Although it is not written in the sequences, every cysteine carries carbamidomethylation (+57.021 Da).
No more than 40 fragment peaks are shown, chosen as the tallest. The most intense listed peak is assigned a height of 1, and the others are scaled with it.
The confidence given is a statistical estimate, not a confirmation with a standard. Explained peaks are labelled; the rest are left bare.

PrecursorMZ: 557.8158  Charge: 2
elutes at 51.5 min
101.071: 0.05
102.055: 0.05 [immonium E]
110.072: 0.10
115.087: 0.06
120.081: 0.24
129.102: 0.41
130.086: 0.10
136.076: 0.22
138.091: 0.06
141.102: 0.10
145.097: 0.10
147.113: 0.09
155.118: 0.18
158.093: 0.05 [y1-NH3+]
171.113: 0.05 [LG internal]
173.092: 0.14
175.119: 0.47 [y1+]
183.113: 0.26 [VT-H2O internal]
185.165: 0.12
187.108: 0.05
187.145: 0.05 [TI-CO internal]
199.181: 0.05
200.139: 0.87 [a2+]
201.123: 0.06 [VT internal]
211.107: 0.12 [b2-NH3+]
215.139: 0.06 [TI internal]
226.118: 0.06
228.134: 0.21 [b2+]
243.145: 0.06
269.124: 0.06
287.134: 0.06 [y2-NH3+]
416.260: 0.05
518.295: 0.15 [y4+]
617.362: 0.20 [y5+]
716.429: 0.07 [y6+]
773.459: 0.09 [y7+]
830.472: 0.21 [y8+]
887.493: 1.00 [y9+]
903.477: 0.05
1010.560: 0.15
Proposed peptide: NLGGGVVTIER [0.99]
Mods: none
Precursor mass error: +2.5 ppm
Organism: Homo sapiens
Stretches of unproven order: N1-L2, T8-E10

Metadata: Organism of origin: Homo sapiens. The sample: strain: primary human umbilical vein endothelial cells (HUVEC); material: cells; extract: nuclear protein fraction; treatment: untreated control; method: Q Exactive, data-dependent label-free. The method of fragmentation was HCD.